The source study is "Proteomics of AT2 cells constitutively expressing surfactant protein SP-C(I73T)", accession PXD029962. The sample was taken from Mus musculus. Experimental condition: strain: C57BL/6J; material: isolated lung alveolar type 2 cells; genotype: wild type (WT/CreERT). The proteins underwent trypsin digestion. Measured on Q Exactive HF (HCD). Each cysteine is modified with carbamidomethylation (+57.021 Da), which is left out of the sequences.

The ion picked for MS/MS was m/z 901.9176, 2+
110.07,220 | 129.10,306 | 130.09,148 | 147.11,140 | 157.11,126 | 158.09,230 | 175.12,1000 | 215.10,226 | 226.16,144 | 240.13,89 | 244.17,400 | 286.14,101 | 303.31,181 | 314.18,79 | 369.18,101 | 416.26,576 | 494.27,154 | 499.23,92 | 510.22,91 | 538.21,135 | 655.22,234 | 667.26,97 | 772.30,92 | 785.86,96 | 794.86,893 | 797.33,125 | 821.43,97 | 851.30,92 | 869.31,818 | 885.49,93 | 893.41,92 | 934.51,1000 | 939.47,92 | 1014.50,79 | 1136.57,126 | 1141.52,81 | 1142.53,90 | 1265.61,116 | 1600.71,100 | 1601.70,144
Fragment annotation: 175.12 (y(1)+) | 494.27 (y(4)+) | 821.43 (y(7)+) | 934.51 (y(8)+) | 1136.57 (y(10)+) | 1265.61 (y(11)+) | 794.86 (y(14)++) | 215.10 (b(2)+) | 286.14 (b(3)+) | 538.21 (b(5)+) | 667.26 (b(6)+) | 869.31 (b(8)+) | 157.11 (y(1)-H2O+) | 158.09 (y(1)-NH3+) | 314.18 (y(3)-NH3+) | 785.86 (y(14)-H2O++) | 369.18 (b(4)-H2O+) | 851.30 (b(8)-H2O+) | 510.22 (a(5)+)
Matches:
1. VDATEESDLAQQYGVR + a sodium ion in place of a proton (+21.982 Da) (site open) (90%)
Protein's organism: Mus musculus; Precursor neutral mass: 1801.821 Da